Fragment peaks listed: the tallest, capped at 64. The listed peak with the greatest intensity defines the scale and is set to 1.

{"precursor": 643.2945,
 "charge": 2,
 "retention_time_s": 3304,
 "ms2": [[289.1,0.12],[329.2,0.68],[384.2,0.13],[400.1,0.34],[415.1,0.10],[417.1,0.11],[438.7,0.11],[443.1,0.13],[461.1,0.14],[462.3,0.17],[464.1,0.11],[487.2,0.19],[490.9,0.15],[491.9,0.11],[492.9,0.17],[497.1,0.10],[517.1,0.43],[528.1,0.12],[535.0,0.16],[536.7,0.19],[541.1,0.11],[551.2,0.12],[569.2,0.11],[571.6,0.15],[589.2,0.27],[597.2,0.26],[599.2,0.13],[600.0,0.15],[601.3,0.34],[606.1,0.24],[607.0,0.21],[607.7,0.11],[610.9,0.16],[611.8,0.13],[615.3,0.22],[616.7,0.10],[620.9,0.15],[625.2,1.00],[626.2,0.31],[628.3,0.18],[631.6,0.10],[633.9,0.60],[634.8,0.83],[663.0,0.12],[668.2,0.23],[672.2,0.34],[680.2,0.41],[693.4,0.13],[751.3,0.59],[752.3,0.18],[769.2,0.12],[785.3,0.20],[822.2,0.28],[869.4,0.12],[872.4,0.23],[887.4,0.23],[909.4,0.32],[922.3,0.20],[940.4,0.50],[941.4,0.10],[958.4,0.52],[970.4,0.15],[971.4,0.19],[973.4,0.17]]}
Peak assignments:
y2	289.1
y4	517.1
y5	680.2
y6	751.3
y7	822.2
y8	909.4
b4	464.1
b5	535.0
b6	606.1
b7	769.2
precursor-H2O(2+)	633.9
y6+i	752.3
Assignment: DNFSAAYDLNR
Est. probability: 99%
PTMs: none
Chemical formula: C55H80N16O20
Matched intensity: 24%
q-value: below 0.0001
Taxon: Escherichia coli
Observed mass: 1284.574 Da

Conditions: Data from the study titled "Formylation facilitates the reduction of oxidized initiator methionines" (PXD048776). Organism(s): Escherichia coli. Sample details: method: C18 nanoLC, Orbitrap Fusion Lumos, positive mode, DDA CID. The digest was prepared with trypsin. Fragmentation: CID. The fragment scans are low resolution (about ±0.5 m/z).